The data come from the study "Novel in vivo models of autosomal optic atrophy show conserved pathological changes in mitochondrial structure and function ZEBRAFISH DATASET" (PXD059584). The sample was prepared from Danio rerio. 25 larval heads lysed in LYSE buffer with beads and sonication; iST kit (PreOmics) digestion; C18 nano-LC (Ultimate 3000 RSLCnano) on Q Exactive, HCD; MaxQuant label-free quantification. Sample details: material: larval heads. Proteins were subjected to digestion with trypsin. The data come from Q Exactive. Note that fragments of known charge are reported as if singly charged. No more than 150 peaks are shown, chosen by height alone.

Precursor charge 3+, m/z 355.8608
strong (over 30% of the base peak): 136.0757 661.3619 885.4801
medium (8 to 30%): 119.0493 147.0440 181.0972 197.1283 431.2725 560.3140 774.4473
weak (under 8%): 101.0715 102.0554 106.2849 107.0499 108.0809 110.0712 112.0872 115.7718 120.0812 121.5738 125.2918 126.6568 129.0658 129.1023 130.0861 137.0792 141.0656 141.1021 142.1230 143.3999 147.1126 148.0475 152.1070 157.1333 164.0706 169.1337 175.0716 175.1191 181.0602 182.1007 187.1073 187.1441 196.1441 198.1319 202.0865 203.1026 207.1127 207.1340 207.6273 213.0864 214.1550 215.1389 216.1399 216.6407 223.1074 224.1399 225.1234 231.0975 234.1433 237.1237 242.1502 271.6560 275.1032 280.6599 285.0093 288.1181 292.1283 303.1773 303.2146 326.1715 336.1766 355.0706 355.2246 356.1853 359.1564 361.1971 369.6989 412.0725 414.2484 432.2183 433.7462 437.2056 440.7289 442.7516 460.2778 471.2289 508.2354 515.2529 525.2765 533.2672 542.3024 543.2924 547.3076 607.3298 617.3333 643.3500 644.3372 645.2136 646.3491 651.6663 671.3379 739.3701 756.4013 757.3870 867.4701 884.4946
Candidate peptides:
#1 YQLTEQRK: 0.99
Modifications: none
Theoretical neutral mass: 1064.5615 Da
Precursor mass error: -0.8 ppm
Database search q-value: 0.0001
Source protein: Large ribosomal subunit protein eL6 (rpl6, Q567N5)
Residues: 217-224
Taxon: Danio rerio
Measured neutral mass: 1064.561 Da
Residues whose order the peaks leave open: Y1-Q2
Ion assignments: 101.0715 (Q immonium), 102.0554 (E immonium), 112.0872 (R-NH3 immonium), 129.1023 (y1-H2O), 130.0861 (y1-NH3), 136.0757 (Y immonium), 137.0792 (Y immonium 13C), 147.1126 (y1), 187.1441 (internal-LT-CO), 197.1283 (internal-LT-H2O), 198.1319 (internal-LT-H2O 13C), 203.1026 (internal-TE-CO), 207.6273 (y3-NH3++), 213.0864 (internal-TE-H2O), 214.1550 (internal-QL-CO), 215.1389 (internal-LT), 231.0975 (internal-TE), 242.1502 (internal-QL), 271.6560 (y4-H2O++), 275.1032 (b2-NH3), 280.6599 (y4++), 292.1283 (b2), 303.2146 (y2), 359.1564 (internal-TEQ), 414.2484 (y3-NH3), 431.2725 (y3), 442.7516 (y7-H2O++), 515.2529 (internal-TEQR), 542.3024 (y4-H2O), 543.2924 (y4-NH3), 560.3140 (y4), 643.3500 (y5-H2O), 644.3372 (y5-NH3), 661.3619 (y5), 774.4473 (y6), 884.4946 (y7-H2O), 885.4801 (y7-NH3)